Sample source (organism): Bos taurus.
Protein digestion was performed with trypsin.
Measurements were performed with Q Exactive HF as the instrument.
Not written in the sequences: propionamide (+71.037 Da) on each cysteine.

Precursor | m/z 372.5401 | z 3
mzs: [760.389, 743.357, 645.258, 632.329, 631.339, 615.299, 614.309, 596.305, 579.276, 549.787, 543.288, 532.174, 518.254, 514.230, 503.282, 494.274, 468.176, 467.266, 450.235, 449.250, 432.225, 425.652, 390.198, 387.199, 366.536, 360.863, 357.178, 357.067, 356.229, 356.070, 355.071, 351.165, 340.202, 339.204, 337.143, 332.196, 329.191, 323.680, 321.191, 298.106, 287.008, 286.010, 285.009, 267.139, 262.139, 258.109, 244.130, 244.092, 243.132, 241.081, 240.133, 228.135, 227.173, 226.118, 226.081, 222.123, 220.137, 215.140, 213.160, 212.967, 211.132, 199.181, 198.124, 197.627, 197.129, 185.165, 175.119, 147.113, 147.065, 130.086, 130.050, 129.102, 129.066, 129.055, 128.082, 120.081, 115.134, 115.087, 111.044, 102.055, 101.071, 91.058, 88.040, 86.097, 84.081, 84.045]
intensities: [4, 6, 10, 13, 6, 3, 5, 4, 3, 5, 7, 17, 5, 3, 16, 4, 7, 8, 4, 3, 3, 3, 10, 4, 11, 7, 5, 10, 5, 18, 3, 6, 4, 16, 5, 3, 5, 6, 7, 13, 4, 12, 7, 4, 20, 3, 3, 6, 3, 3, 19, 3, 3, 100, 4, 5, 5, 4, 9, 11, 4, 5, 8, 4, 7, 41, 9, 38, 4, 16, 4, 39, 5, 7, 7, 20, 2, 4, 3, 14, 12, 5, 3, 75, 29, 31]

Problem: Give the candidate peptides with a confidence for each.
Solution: QKVQELQDK
Confidence: firm

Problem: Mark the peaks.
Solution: 147.113 [y_1] | 262.139 [y_2] | 390.198 [y_3] | 503.282 [y_4] | 632.329 [y_5] | 760.389 [y_6] | 494.274 [y_8 2+] | 356.229 [b_3] | 129.102 [y_1-H2O] | 130.086 [y_1-NH3] | 244.130 [y_2-H2O] | 614.309 [y_5-H2O] | 615.299 [y_5-NH3] | 743.357 [y_6-NH3] | 240.133 [b_2-NH3] | 120.081 [b_2-H2O 2+] | 339.204 [b_3-NH3] | 467.266 [b_4-NH3] | 596.305 [b_5-NH3] | 101.071 [a_1] | 366.536 [precursor-H2O 3+] | 357.178 [int(VQE)] | 84.045 [imm E-H2O] | 84.081 [imm K-NH3] | 86.097 [imm L/I] | 88.040 [imm D] | 102.055 [imm E]

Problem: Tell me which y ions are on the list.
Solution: y1, y2, y3, y4, y5, y6 and y8.